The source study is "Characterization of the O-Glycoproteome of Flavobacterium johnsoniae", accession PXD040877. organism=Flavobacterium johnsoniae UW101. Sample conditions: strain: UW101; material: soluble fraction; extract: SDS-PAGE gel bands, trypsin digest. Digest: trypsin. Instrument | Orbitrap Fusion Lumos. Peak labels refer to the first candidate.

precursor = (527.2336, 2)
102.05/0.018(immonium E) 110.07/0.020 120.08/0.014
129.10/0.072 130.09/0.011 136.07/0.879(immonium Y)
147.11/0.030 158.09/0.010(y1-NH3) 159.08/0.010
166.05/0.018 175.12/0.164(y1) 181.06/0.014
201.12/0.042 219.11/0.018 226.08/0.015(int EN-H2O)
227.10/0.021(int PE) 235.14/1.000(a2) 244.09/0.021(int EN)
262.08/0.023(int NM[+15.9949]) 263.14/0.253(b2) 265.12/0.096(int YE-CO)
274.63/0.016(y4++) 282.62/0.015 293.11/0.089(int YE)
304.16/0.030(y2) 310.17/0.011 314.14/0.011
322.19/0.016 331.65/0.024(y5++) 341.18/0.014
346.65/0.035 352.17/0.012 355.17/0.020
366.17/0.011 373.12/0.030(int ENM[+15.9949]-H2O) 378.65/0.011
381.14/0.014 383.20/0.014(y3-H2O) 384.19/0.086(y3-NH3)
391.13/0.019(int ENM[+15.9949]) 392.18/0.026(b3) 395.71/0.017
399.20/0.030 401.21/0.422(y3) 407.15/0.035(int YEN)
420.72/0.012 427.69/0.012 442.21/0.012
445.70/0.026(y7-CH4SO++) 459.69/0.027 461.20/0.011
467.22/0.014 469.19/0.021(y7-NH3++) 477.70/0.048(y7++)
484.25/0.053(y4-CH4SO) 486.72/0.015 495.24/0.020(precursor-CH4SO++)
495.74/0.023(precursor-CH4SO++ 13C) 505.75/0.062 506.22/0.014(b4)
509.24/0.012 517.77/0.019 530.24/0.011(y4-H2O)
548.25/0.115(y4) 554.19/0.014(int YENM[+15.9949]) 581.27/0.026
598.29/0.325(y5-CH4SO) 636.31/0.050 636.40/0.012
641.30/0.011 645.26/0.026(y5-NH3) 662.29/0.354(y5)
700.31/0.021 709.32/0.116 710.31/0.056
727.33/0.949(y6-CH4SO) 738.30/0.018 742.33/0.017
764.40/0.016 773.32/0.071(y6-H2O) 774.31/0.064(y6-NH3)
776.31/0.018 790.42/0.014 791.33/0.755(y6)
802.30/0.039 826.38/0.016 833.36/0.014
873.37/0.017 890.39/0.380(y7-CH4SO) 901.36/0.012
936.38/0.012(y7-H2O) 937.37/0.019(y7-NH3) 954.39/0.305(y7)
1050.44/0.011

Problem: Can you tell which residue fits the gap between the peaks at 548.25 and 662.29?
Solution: The observed gap, 114.04, agrees with the residue mass of asparagine (N), 114.04.

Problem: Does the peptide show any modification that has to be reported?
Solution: Yes, report oxidation on M5.

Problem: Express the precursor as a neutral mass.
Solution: 1052.453 Da, found by subtracting 1.00728 from the m/z and multiplying the difference by 2.

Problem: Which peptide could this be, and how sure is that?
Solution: VYENM[+15.9949]PER
Est. probability: 0.99